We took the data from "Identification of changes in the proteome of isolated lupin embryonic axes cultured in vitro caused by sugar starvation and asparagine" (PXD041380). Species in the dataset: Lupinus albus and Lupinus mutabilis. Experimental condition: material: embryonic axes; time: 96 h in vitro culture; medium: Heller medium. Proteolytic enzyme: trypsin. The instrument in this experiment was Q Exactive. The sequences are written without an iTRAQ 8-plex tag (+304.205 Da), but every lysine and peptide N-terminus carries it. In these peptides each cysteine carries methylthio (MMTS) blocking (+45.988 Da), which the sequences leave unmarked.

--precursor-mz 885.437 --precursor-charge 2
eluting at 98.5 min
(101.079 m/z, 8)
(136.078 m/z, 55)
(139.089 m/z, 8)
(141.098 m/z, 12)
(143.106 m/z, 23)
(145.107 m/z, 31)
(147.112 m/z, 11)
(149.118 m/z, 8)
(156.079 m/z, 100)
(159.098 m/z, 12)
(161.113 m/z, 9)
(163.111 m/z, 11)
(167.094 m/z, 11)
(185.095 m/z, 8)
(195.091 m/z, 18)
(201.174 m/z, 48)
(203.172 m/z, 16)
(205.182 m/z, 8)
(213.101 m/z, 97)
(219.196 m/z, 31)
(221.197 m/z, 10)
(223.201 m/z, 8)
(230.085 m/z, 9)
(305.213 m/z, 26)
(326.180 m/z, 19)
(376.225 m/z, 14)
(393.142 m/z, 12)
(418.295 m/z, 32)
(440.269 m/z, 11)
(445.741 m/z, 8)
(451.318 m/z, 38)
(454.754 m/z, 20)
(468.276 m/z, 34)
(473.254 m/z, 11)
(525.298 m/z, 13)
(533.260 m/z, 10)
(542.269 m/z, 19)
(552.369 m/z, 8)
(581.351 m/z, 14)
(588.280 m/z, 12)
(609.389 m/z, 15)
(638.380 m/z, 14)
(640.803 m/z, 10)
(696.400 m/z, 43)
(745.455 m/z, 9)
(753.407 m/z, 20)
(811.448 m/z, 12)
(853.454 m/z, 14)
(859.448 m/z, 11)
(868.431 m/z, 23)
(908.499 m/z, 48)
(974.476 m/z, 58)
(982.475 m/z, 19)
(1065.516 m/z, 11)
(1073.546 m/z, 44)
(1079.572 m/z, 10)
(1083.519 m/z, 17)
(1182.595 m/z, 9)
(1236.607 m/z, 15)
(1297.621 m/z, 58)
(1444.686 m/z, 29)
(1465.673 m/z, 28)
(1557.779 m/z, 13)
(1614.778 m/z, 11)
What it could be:
* YGLDDNTVDFIGH [0.99]
PTMs: only the fixed ones
Formula: C72[13C]7H116N19[15N]O26
Bonds covered: 12 of 12
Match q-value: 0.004
Termini: one end was not made by the enzyme
Residues whose order the peaks leave open: none
Peak assignments:
136.078 imm. Y
156.079 y1+
213.101 y2+
305.213 intact tag
326.180 y3+
468.276 b1+
473.254 y4+
525.298 b2+
588.280 y5+
638.380 b3+
753.407 b4+
868.431 b5+
982.475 b6+
1065.516 b7-H2O+
1083.519 b7+
1182.595 b8+
1297.621 b9+
1444.686 b10+
1557.779 b11+
1614.778 b12+